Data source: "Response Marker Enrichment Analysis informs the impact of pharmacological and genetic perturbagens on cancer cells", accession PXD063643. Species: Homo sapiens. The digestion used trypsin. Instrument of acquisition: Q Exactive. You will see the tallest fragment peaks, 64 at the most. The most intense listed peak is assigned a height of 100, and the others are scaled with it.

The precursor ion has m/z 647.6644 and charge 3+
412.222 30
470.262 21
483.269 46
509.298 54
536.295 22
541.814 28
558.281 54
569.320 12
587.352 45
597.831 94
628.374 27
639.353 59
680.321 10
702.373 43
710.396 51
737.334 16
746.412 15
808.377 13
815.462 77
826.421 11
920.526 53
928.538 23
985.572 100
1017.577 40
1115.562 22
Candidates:
- DAGLLVEQPPLAGVAAS[Phospho]PR (90%)
PTMs: phosphorylation on S17; Intensity explained: 48%; Bond coverage: 6 of 18; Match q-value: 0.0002; Protein: Nuclear factor of activated T-cells, cytoplasmic 2 (NFATC2, Q13469); Position in protein: 132-150; Organism: Homo sapiens
What each peak is:
- 680.321: y6+
- 737.334: y7+
- 808.377: y8+
- 1115.562: y11+
- 558.281: y11++
- 470.262: b5+
- 569.320: b6+
- 826.421: b8+
- 483.269: y5-H3PO4+
- 639.353: y7-H3PO4+
- 710.396: y8-H3PO4+
- 920.526: y10-H3PO4+
- 1017.577: y11-H3PO4+
- 509.298: y11-H3PO4++